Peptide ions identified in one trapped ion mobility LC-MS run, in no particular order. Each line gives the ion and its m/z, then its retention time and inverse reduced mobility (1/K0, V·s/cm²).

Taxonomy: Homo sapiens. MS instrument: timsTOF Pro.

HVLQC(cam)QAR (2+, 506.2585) RT 2.7 min; 1/K0 = 0.824
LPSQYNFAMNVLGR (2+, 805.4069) RT 75.8 min; 1/K0 = 1.042
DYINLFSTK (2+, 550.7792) RT 67.5 min; 1/K0 = 0.905
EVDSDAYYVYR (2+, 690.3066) RT 45.3 min; 1/K0 = 0.985
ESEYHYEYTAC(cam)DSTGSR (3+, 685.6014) RT 31.5 min; 1/K0 = 0.868
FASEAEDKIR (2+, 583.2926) RT 25.3 min; 1/K0 = 0.934
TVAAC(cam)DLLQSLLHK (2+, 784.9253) RT 80.2 min; 1/K0 = 1.087
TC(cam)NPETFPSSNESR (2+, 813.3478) RT 30.8 min; 1/K0 = 1.029
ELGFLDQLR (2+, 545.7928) RT 71.5 min; 1/K0 = 0.884
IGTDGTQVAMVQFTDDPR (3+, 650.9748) RT 63.2 min; 1/K0 = 0.920
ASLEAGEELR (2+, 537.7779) RT 34.1 min; 1/K0 = 0.872
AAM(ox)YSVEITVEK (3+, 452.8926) RT 23.1 min; 1/K0 = 0.793
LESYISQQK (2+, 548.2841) RT 28.3 min; 1/K0 = 0.889
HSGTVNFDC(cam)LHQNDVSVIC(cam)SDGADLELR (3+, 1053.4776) RT 68.0 min; 1/K0 = 1.054
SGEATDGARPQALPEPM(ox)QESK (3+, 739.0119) RT 32.8 min; 1/K0 = 0.895
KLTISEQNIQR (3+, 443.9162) RT 30.7 min; 1/K0 = 0.780
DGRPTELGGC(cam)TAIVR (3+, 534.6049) RT 40.0 min; 1/K0 = 0.837
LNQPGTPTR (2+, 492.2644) RT 20.3 min; 1/K0 = 0.817
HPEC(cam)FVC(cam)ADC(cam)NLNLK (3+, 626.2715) RT 48.3 min; 1/K0 = 0.884
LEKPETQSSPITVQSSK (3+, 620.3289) RT 33.0 min; 1/K0 = 0.860
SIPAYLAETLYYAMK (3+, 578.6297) RT 100.5 min; 1/K0 = 0.891
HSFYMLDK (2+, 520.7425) RT 38.4 min; 1/K0 = 0.869
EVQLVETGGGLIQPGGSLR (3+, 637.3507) RT 53.8 min; 1/K0 = 0.964
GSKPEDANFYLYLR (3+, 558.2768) RT 59.2 min; 1/K0 = 0.817
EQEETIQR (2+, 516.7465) RT 15.5 min; 1/K0 = 0.865
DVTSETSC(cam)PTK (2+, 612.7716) RT 21.8 min; 1/K0 = 0.886
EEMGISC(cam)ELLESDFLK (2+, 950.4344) RT 89.2 min; 1/K0 = 1.163
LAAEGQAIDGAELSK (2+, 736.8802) RT 43.0 min; 1/K0 = 0.990
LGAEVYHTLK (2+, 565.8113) RT 33.7 min; 1/K0 = 0.941
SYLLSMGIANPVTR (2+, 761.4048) RT 73.3 min; 1/K0 = 1.093
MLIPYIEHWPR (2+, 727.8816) RT 72.7 min; 1/K0 = 1.063
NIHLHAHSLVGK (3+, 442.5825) RT 21.2 min; 1/K0 = 0.762
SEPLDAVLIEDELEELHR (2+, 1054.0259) RT 89.6 min; 1/K0 = 1.264
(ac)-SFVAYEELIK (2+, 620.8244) RT 92.0 min; 1/K0 = 0.935
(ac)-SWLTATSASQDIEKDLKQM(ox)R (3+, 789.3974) RT 54.4 min; 1/K0 = 1.031
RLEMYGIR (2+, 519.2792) RT 36.3 min; 1/K0 = 0.895
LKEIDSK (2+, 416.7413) RT 1.2 min; 1/K0 = 0.780
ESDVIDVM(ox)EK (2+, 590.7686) RT 34.7 min; 1/K0 = 0.880
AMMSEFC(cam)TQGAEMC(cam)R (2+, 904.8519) RT 51.4 min; 1/K0 = 1.088
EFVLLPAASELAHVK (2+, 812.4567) RT 77.6 min; 1/K0 = 1.177
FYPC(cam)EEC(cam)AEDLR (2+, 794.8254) RT 47.3 min; 1/K0 = 1.030
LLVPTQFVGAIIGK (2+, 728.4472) RT 95.2 min; 1/K0 = 1.001
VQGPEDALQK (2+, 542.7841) RT 30.2 min; 1/K0 = 0.866
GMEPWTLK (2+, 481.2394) RT 51.5 min; 1/K0 = 0.813
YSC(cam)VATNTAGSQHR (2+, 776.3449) RT 17.3 min; 1/K0 = 1.052
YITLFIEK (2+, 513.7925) RT 65.3 min; 1/K0 = 0.864
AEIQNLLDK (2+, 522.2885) RT 48.2 min; 1/K0 = 0.866
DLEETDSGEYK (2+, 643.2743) RT 30.0 min; 1/K0 = 0.930
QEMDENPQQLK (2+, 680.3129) RT 29.6 min; 1/K0 = 0.960
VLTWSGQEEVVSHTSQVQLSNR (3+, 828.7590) RT 57.2 min; 1/K0 = 0.965
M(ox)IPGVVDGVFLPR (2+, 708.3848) RT 75.8 min; 1/K0 = 0.983
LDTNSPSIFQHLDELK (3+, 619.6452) RT 69.7 min; 1/K0 = 0.851
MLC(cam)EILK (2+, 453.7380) RT 47.6 min; 1/K0 = 0.839